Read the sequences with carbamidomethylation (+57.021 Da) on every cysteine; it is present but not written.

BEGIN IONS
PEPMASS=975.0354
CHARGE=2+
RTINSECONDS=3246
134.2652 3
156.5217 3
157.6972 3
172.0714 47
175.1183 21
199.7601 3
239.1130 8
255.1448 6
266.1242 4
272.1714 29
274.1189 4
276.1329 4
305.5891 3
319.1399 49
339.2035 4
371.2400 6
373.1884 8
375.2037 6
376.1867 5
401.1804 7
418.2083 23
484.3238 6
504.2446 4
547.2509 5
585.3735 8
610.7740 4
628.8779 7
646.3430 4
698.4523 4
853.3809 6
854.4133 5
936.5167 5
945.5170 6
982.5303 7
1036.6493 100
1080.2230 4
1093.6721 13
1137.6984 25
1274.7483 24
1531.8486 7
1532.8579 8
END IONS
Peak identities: b1 172.0714; y1 175.1183; HT internal 239.1130; y2-NH3 255.1448; QH internal 266.1242; y2 272.1714; b2 319.1399; PQL internal 339.2035; y3 371.2400; FVE internal 376.1867; b3-NH3 401.1804; b3 418.2083; y4 484.3238; FVEQ internal 504.2446; b4 547.2509; y5 585.3735; y11-H2O++ 628.8779; y6 698.4523; y9 1036.6493; y10 1137.6984; y11 1274.7483; y13 1531.8486; y13 M+1 1532.8579
Peptide candidates:
#1 (carb)-QFVEQHTPQLLTLVPR (99%)
Formula: C88H141N25O25
Precursor mass error: +1.6 ppm
Matched intensity: 82%
Protein: Pulmonary surfactant-associated protein B (SFTPB, P07988)
Taxon: Homo sapiens
Order not fixed by the main ion series: P8-L10

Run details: The sample under study is from Homo sapiens. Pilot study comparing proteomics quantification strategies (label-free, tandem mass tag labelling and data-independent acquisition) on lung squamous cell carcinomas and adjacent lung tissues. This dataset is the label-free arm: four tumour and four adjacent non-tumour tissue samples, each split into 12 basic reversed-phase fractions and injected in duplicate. Recorded for this sample: material: lung tissue; clinical group: adjacent non-tumor lung; method: label-free LC-MS/MS, Q Exactive, basic reversed-phase fractionation; fraction: bRPLC fraction 11. Digestion protease: trypsin. Fragmentation | HCD.